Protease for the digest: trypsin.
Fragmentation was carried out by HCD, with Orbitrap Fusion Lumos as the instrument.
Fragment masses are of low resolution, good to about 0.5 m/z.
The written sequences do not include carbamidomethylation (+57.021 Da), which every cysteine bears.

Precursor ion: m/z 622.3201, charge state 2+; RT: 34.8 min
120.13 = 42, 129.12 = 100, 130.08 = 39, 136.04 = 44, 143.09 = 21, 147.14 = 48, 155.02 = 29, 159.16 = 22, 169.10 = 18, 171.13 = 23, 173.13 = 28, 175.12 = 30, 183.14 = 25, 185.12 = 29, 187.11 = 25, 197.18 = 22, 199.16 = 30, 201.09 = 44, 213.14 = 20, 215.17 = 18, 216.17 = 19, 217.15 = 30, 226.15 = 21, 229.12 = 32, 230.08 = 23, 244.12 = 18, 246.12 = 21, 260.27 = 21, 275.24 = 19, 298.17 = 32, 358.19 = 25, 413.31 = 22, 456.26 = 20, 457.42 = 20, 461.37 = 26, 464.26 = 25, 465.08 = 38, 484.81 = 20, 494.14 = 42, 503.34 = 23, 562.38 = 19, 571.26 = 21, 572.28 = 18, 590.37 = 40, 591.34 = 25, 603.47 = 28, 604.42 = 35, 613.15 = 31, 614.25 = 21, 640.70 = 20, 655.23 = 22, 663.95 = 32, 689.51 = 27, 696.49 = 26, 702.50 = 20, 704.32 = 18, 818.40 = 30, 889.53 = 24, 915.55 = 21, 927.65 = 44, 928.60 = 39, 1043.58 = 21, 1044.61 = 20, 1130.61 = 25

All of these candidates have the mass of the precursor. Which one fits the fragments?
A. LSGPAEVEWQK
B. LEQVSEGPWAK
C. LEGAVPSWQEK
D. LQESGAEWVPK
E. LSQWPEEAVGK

A; LSGPAEVEWQK.

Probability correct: 0.99
Annotation: 129.12 y1-H2O; 147.14 y1; 159.16 Imm-W; 173.13 a2; 183.14 b2-H2O; 201.09 b2; 275.24 y2; 461.37 y3; 494.14 y8 2+; 590.37 y4; 613.15 parent-H2O 2+; 689.51 y5; 818.40 y6; 889.53 y7; 1043.58 y9; 1130.61 y10